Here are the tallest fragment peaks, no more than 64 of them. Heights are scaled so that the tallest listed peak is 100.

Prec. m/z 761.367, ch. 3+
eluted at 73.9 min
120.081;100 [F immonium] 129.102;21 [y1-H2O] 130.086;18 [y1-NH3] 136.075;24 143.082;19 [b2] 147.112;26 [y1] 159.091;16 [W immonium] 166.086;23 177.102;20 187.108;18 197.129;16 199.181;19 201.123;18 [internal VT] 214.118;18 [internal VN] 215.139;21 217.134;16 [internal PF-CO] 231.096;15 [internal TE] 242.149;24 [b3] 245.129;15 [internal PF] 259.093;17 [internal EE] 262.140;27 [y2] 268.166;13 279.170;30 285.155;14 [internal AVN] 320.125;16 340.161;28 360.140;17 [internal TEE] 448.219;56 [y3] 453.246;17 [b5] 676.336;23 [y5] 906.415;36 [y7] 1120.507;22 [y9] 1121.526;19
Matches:
* AAVNPFFGNLMDVTEEVWDK [fairly confident]
Elemental formula: C104H152N24O32S | Calculated mass: 2281.0725 Da | Share of listed intensity explained: 68% | Bond coverage: 9 of 19 | Protein's organism: Mus musculus | Neutral mass: 2281.079 Da | Residues whose order the peaks leave open: N4-P5, F6-M11, D12-V13, T14-E15, E16-V17

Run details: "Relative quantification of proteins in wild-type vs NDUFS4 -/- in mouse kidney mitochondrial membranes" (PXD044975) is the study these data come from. organism=Mus musculus. Sample details: material: kidney mitochondrial membranes; genotype: wild type; health: healthy; time: age 4-5 weeks. The protease used was trypsin. The spectra come from Q Exactive HF, and fragmentation was by HCD.